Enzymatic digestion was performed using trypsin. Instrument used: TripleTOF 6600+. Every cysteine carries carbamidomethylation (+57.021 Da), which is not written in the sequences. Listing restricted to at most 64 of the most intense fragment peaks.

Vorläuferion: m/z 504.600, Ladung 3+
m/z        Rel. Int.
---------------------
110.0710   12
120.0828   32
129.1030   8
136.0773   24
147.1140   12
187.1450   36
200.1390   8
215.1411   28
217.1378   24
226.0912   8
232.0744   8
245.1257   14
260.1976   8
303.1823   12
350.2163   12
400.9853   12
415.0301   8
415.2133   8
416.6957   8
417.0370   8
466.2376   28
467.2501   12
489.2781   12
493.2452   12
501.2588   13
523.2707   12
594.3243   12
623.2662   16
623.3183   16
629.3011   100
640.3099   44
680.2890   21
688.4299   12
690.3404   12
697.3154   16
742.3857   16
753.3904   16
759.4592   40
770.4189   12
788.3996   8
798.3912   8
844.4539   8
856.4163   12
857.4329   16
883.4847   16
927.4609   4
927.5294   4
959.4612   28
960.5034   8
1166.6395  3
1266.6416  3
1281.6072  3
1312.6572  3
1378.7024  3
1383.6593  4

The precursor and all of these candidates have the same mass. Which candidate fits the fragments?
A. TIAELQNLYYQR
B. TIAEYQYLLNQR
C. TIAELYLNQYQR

A - TIAELQNLYYQR.

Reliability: near certain
Peak labels:
  136.0773 Imm-Y
  187.1450 a2
  215.1411 b2
  303.1823 y2
  415.2133 b4
  466.2376 y3
  629.3011 y4
  742.3857 y5
  753.3904 b7-NH3
  770.4189 b7
  856.4163 y6
  883.4847 b8